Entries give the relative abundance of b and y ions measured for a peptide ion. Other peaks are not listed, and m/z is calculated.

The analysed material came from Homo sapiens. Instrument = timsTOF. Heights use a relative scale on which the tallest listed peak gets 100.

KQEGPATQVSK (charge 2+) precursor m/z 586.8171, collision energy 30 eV
> 257.161 100 b2
> 540.278 42 b5
> 611.315 67 b6
> 787.431 96 y8
> 916.473 48 y9
> 939.489 67 b9
> 1044.532 41 y10

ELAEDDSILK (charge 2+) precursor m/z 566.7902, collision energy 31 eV
> 243.134 11 b2
> 260.197 14 y2
> 314.171 8 b3
> 373.281 27 y3
> 443.214 6 b4
> 460.313 23 y4
> 558.241 9 b5
> 575.340 18 y5
> 690.367 62 y6
> 760.300 4 b7
> 819.409 47 y7
> 873.384 5 b8
> 890.447 100 y8
> 986.468 5 b9
> 1003.531 7 y9

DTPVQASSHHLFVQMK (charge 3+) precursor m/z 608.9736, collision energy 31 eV
> 278.153 35 y2
> 406.212 33 y3
> 451.749 42 y7^2+
> 505.280 35 y4
> 607.311 57 y10^2+
> 642.830 100 y11^2+
> 652.349 37 y5
> 706.859 87 y12^2+
> 756.393 70 y13^2+
> 765.433 21 y6
> 804.919 54 y14^2+
> 902.492 36 y7
> 1213.615 26 y10

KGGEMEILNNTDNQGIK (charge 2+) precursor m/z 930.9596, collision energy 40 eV
> 503.228 97 b5
> 559.320 100 y5
> 745.355 81 b7
> 775.394 70 y7
> 858.439 47 b8
> 1003.480 91 y9
> 1086.525 68 b10
> 1116.564 59 y10
> 1187.573 62 b11
> 1302.599 42 b12
> 1416.642 80 b13

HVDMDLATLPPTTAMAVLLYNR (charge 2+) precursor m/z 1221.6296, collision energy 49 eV
> 598.229 33 b5
> 782.350 40 b7
> 883.398 49 b8
> 996.482 100 b9
> 1446.777 83 y13

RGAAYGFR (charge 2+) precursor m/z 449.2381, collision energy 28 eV
> 285.167 55 b3
> 322.187 59 y2
> 356.204 52 b4
> 379.209 22 y3
> 519.267 62 b5
> 542.272 29 y4
> 576.289 85 b6
> 613.309 60 y5
> 684.346 100 y6
> 723.357 57 b7
> 741.368 31 y7

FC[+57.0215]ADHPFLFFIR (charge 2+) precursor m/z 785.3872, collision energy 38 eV
> 288.203 63 y2
> 308.106 21 b2
> 379.143 16 b3
> 435.271 45 y3
> 494.170 18 b4
> 582.340 33 y4
> 631.229 68 b5
> 695.424 11 y5
> 728.282 29 b6
> 842.492 44 y6
> 875.350 23 b7
> 939.545 100 y7
> 988.435 24 b8
> 1076.604 20 y8
> 1135.503 23 b9
> 1191.631 33 y9
> 1262.668 9 y10
> 1282.571 11 b10
> 1395.655 27 b11